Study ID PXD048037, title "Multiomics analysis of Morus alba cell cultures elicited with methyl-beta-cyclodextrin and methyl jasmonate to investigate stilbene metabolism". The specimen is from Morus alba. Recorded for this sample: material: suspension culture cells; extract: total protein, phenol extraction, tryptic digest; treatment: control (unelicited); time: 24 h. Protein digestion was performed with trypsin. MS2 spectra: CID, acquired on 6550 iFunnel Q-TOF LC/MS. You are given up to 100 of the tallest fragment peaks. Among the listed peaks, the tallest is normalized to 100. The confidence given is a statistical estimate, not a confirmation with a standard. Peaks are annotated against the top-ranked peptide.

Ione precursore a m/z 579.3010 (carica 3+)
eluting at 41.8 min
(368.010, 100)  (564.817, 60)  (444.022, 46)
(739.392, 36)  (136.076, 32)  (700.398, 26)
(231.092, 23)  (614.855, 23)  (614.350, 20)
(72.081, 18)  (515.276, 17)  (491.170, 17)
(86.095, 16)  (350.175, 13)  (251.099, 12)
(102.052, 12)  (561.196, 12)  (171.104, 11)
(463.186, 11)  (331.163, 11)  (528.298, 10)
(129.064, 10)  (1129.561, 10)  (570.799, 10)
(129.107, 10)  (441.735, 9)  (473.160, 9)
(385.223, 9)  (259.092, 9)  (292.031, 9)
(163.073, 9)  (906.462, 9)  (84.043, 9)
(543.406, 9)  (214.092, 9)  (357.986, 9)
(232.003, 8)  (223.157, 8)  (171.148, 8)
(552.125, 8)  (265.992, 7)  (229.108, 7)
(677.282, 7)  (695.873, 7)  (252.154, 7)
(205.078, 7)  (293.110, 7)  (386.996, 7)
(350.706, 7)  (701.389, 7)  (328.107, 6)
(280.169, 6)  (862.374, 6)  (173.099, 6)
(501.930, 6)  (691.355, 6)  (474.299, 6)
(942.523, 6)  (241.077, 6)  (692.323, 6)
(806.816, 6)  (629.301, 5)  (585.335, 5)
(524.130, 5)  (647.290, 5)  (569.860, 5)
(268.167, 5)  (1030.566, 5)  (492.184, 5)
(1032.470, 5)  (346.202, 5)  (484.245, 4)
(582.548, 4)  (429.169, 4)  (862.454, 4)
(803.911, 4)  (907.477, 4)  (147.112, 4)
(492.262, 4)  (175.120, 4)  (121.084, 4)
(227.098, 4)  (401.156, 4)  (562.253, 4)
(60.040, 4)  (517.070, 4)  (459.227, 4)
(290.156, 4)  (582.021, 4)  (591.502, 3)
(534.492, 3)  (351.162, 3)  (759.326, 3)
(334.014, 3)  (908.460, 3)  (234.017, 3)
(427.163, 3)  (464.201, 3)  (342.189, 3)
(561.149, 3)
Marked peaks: Imm-V = 72.081, Imm-E-H2O = 84.043, Imm-L/I = 86.095, Imm-Y = 136.076, y1 = 147.112, b2 = 259.092, y6-NH3^2 = 342.189, y6^2 = 350.706, y4 = 474.299, b4-H2O = 491.170, y9^2 = 515.276, y10^2 = 564.817, y5-H2O = 585.335, y11^2 = 614.350, y11^2 iso1 = 614.855, y12^2 = 695.873, y6 = 700.398, y13^2 = 739.392, y14^2 = 803.911, y8 = 942.523
Proposed sequence: EESYVVSELPEAQKK
Est. probability: 99%
Mods: none
Molecular formula: C76H122N18O28
Error: +7.8 ppm
Protein: Patellin-3 (L484_008304, W9RNQ0)
Location: 89-103